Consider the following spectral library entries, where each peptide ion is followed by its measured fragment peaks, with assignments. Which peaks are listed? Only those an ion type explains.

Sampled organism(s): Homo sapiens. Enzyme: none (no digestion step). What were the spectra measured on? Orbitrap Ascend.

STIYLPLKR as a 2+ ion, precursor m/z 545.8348
    789.498  10000 "y6"
    513.351  7557 "y4"
    1090.669  6648 "precursor"
    902.585  5656 "y7"
    626.436  4274 "y5"
    136.076  3314 "immonium Y"
    284.161  2714 "b3-18"
    175.119  1163 "y1"
Confidence: confident, 99%

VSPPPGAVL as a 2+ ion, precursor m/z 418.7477
    606.325  10000 "b7"
    519.293  9751 "PPPGAV internal"
    132.102  5273 "y1"
    422.240  5200 "PPGAV internal"
    588.316  2861 "b7-18"
    349.187  2146 "PPPG internal"
    323.172  2062 "PPGA internal"
    231.170  1969 "y2"
    705.393  1964 "b8"
    535.287  1749 "b6"
    650.388  1693 "y7"
    687.380  1682 "b8-18"
    553.336  1650 "y6"
    325.188  1414 "PGAV internal"
    226.119  1019 "PGA internal"
    159.113  963 "a2"
    578.329  923 "a7"
Confidence: confident, 99%

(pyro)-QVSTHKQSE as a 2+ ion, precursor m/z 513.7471
    1026.485  10000 "precursor"
    879.439  961 "b8"
    792.400  907 "b7"
    816.383  735 "y7"
    664.343  695 "b6"
    235.093  674 "y2"
    491.247  616 "y4"
    183.113  611 "a2"
    774.389  471 "b7-18"
    628.305  471 "y5"
    505.236  450 "precursor-17^2+"
    897.444  421 "y8-18"
    861.420  359 "b8-18"
    536.245  296 "b5"
    798.374  271 "y7-18"
    110.071  262 "immonium H"
    508.254  256 "a5"
    148.061  219 "y1"
    365.180  191 "y6^2+"
    314.657  176 "y5^2+"
    217.082  134 "y2-18"
    729.355  126 "y6"
    211.108  105 "b2"
    298.140  104 "b3"
Confidence: confident, 99%